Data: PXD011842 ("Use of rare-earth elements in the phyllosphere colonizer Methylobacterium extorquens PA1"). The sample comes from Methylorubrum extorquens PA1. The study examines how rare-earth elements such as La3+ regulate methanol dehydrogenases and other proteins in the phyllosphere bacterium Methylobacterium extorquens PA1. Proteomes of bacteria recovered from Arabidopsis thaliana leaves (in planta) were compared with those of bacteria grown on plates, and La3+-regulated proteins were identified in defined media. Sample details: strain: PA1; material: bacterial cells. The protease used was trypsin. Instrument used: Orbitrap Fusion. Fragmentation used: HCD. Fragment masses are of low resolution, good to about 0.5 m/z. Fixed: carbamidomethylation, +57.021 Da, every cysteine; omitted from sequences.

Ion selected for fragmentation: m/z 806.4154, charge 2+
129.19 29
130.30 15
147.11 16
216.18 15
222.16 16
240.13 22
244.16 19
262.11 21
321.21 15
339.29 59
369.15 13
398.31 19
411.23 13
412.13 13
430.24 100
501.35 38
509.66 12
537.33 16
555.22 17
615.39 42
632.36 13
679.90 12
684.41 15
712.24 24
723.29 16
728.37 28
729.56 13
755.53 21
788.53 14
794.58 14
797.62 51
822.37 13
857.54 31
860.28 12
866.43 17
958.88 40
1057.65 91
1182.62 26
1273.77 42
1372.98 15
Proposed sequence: (pyro)-QKVSESIEINAPADK, probability 99%
Monoisotopic mass: 1610.8152 Da; Precursor error: +0.7 ppm; Explained intensity: 75%; Bond coverage: 10 of 14; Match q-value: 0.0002; Observed mass: 1610.816 Da; Stretches of unproven order: Q1-K2, S4-E5, S6-I7, P12-A13
Fragment annotation:
  129.19 y1-H2O
  147.11 y1
  222.16 b2-H2O
  240.13 b2
  244.16 y2-H2O
  262.11 y2
  321.21 b3-H2O
  339.29 b3
  398.31 a4
  430.24 y4
  501.35 y5
  537.33 b5-H2O
  555.22 b5
  615.39 y6
  728.37 y7
  729.56 y7 isotope
  755.53 b7
  797.62 parent-H2O^2+
  857.54 y8
  866.43 b8-H2O
  1057.65 y10
  1182.62 b11
  1273.77 y12
  1372.98 y13